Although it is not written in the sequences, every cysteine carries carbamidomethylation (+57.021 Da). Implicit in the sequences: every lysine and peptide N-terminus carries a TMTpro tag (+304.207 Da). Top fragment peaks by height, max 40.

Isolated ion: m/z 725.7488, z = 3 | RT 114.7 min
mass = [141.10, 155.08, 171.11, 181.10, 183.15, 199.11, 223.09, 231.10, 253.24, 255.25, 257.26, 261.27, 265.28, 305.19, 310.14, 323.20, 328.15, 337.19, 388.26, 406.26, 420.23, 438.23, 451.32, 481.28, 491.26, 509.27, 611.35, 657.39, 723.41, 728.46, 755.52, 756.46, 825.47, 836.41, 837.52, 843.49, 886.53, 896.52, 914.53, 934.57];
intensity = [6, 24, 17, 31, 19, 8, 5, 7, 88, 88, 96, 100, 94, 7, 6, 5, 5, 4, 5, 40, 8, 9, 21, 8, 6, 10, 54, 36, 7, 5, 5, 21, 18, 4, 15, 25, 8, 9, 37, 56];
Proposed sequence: TPPGVSAPTEPLLCK
Est. probability: 99%
Modified residues: only the fixed ones
Elemental formula: C85[13C]14H165N19[15N]4O28S
Mass error: -0.9 ppm
Taxon: Cricetulus griseus
Observed mass: 2174.225 Da
Matched peaks:
* 934.57 = y5
* 611.35 = y2
* 406.26 = b1
* 914.53 = b7
* 657.39 = b4
* 843.49 = b6
* 451.32 = y1
* 756.46 = b5
* 825.47 = b6-H2O
* 837.52 = y4
* 509.27 = internal PPGVSA
* 896.52 = b7-H2O
* 438.23 = internal PPGVS
* 886.53 = a7
* 310.14 = internal PTE-H2O
* 328.15 = internal PTE
* 728.46 = a5

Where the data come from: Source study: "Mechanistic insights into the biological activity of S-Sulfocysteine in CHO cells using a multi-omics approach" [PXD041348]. Taxon: Cricetulus griseus. Sample details: run type: fraction series; strain: CHO-K1 GS; material: cells; extract: tryptic peptides, high pH reversed-phase fraction; fraction: fraction 3. Digestion protease: trypsin. What were the spectra measured on? timsTOF Pro.